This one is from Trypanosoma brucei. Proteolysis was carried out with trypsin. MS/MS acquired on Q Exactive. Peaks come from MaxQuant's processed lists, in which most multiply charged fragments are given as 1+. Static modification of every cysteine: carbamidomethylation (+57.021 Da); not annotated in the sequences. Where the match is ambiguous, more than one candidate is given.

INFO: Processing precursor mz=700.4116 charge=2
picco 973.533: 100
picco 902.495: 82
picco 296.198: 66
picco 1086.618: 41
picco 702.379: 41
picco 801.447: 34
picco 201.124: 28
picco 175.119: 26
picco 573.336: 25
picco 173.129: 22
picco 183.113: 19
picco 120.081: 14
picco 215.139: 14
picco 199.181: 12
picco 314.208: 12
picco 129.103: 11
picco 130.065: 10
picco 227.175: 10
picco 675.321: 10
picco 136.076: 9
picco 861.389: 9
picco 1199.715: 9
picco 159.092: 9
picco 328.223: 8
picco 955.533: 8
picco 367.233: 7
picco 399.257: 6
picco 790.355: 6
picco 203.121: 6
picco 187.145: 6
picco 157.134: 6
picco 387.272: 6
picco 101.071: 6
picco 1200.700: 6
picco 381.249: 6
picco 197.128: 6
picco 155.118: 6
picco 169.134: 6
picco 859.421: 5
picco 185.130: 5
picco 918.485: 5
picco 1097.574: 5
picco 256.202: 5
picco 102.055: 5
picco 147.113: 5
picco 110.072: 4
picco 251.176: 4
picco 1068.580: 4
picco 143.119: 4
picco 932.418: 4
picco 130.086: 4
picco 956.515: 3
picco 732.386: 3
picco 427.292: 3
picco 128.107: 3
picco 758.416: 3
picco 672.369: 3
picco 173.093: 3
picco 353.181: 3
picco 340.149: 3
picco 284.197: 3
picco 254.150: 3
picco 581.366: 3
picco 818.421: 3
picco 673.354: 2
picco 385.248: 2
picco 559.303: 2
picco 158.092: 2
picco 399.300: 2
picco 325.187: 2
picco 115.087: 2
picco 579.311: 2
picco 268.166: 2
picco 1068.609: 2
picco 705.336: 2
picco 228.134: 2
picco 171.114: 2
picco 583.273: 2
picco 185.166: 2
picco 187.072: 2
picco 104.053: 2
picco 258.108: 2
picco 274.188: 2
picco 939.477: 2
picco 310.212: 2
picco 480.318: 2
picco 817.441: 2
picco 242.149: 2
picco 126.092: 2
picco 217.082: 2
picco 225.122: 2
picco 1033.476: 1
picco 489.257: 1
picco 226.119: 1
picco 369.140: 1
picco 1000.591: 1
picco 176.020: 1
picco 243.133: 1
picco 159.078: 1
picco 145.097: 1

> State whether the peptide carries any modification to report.
None.

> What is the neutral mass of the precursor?
1398.809 Da. Working: subtract the proton mass 1.00728 from the m/z, then multiply by 2.

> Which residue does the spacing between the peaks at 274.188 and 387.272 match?
The gap comes to 113.084. The residue that fits is leucine or isoleucine (L/I), residue mass 113.084.

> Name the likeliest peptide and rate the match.
#1 VTLLATVEGELVR 0.99

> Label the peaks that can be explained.
imm. E = 102.055, int AT-CO = 145.097, int LA-CO = 157.134, y1-NH3+ = 158.092, int EG-CO = 159.078, int AT = 173.093, a2+ = 173.129, y1+ = 175.119, b2-H2O+ = 183.113, int LA = 185.130, int EG = 187.072, int TL-CO = 187.145, int TL-H2O = 197.128, int LL-CO = 199.181, b2+ = 201.124, int TL = 215.139, int EL-H2O = 225.122, int LL = 227.175, int EL = 243.133, y2+ = 274.188, b3-H2O+ = 296.198, int TLL-H2O = 310.212, b3+ = 314.208, int TLL = 328.223, int LATV = 385.248, y3+ = 387.272, a4+ = 399.300, b4+ = 427.292, b5-H2O+ = 480.318, y5+ = 573.336, b6-H2O+ = 581.366, y6+ = 702.379, y7+ = 801.447, y8+ = 902.495, y9-NH3+ = 956.515, y9+ = 973.533, y10-H2O+ = 1068.609, y10+ = 1086.618

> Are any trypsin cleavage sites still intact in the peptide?
Zero.

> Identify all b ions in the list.
b2, b3 and b4.